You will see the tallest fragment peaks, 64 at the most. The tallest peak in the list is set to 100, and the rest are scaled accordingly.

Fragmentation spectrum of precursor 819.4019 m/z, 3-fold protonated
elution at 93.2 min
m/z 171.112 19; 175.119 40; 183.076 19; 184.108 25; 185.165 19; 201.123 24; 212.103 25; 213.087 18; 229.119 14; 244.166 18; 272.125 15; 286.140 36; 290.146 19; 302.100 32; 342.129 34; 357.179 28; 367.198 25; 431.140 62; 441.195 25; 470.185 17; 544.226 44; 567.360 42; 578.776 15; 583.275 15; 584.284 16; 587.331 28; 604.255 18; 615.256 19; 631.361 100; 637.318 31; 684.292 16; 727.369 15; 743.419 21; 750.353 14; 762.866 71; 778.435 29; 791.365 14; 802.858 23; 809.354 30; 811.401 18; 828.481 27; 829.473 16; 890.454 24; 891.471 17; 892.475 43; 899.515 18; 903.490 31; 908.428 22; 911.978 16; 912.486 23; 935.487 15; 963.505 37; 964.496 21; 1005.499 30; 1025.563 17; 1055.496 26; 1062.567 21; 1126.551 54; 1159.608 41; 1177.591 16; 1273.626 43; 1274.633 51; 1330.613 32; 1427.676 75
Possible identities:
#1 GLDAVDGVYPDEVYANFPVM(+15.99)LR [fairly confident, 90%]
Mods: oxidation on M20 | Elemental formula: C111H166N26O35S | Mass error: +4.4 ppm | Share of listed intensity explained: 33% | Backbone bonds with an ion: 10 of 21 | Neutral mass: 2455.184 Da
Fragment ions: 171.112: b2; 175.119: y1; 272.125: internal-VDG; 286.140: b3; 342.129: internal-PDE; 357.179: b4; 441.195: internal-PDEV; 567.360: y5-CH4SO; 631.361: y5; 727.369: b8; 778.435: y6; 892.475: y7; 899.515: y8-CH4SO; 963.505: y8; 1062.567: y9-CH4SO; 1126.551: y9; 1330.613: b13

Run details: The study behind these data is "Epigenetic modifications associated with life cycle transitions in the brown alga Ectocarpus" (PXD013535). The sample was prepared from Ectocarpus siliculosus. Peptides were generated by digestion with trypsin. Spectra from Q Exactive HF-X, fragmentation method HCD.